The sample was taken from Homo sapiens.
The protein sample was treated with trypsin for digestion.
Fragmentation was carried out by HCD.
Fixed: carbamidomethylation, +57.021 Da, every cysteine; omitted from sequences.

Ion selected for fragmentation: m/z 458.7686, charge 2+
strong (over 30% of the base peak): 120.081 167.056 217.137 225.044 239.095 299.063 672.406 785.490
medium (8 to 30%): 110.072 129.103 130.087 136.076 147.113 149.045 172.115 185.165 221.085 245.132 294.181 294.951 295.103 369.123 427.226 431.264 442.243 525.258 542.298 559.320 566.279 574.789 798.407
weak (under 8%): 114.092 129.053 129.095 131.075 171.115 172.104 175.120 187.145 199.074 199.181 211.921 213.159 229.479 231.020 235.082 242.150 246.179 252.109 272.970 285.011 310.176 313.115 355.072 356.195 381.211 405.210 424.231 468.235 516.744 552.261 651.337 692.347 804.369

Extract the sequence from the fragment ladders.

In neutral form, the 2+ precursor at m/z 458.7686 has a mass of 915.523 Da.

In the y series, reading runs from the C-terminus and begins at water plus a proton (19.018):
y1 147.113: +128.095 = K
y2 246.179: +99.066 = V
y4 431.264: +185.085 = a gap, perhaps A + N, or G + Q
y5 559.320: +128.056 = Q
y6 672.406: +113.086 = L/I
y7 785.490: +113.084 = L/I
Last y ion to whole peptide (MH+): 131.04 = M

Reading, N- to C-terminus: MLLQ{185.085}VK (unresolved stretches are given as masses). L is written for L/I.

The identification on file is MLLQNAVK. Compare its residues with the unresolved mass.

- NA: calculated 185.080, observed 185.085
Peptide mass: 915.521 Da (calculated).

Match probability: 99%
Peak labels:
y1-H2O	129.103
y1-NH3	130.087
y1	147.113
a2	217.137
b2	245.132
y2	246.179
internal LQN	356.195
y4	431.264
y5-NH3	542.298
y5	559.320
y6	672.406
y7	785.490